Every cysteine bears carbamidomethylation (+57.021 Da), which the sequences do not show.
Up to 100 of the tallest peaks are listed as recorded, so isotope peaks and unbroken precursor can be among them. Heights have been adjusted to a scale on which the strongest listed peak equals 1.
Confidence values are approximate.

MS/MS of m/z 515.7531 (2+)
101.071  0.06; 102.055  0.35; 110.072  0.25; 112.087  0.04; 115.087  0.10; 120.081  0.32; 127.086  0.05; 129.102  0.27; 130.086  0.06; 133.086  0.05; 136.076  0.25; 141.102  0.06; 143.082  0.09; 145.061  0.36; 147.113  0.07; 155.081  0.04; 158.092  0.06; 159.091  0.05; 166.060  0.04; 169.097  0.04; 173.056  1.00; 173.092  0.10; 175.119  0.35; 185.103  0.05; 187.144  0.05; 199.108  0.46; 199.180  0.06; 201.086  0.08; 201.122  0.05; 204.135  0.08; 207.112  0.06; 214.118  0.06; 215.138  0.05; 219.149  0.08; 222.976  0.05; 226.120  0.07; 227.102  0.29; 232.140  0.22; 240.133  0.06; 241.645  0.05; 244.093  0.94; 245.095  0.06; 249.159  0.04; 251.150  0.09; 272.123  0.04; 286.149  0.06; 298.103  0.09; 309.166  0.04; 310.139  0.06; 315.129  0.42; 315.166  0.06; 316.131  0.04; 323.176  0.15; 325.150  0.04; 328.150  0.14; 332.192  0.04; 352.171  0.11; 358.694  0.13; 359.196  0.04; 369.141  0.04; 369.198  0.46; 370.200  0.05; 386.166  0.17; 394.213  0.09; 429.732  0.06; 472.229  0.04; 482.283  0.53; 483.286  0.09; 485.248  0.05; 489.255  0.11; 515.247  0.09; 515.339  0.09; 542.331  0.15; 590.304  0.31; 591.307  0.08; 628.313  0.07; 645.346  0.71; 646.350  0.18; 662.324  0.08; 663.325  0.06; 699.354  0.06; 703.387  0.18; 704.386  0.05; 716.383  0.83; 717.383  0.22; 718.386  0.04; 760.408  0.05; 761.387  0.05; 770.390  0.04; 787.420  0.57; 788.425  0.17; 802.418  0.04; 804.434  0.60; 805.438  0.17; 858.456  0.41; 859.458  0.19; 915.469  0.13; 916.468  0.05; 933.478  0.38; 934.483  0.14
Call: [Carbamyl]-EAAAYLHGR - 90%
PTMs: carbamylation on the N-terminus; Chemical formula: C44H67N15O14; Monoisotopic mass: 1029.4992 Da; Mass error: -7.3 ppm; Intensity explained: 62%; Measured neutral mass: 1029.492 Da; Residues whose order the peaks leave open: none
Matched peaks: 102.055 -> immonium E; 110.072 -> immonium H; 112.087 -> immonium R-NH3; 115.087 -> internal AA-CO; 136.076 -> immonium Y; 143.082 -> internal AA; 145.061 -> a1; 158.092 -> y1-NH3; 173.056 -> b1; 175.119 -> y1; 214.118 -> internal AAA; 232.140 -> y2; 241.645 -> y4^2; 244.093 -> b2; 245.095 -> b2 M+1; 251.150 -> internal LH; 315.129 -> b3; 316.131 -> b3 M+1; 323.176 -> y5^2; 352.171 -> y3-NH3; 358.694 -> y6^2; 359.196 -> y6^2 M+1; 369.198 -> y3; 370.200 -> y3 M+1; 386.166 -> b4; 394.213 -> y7^2; 429.732 -> y8^2; 482.283 -> y4; 483.286 -> y4 M+1; 485.248 -> internal AYLH; 628.313 -> y5-NH3; 645.346 -> y5; 646.350 -> y5 M+1; 699.354 -> y6-NH3; 716.383 -> y6; 717.383 -> y6 M+1; 718.386 -> y6 M+2; 770.390 -> y7-NH3; 787.420 -> y7; 788.425 -> y7 M+1; 858.456 -> y8; 859.458 -> y8 M+1

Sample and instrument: The biological material was derived from Homo sapiens. Sample details: material: liver tissue; method: LC-MS/MS, Q Exactive HF. Protein digestion was performed with trypsin. Fragmentation technique: HCD.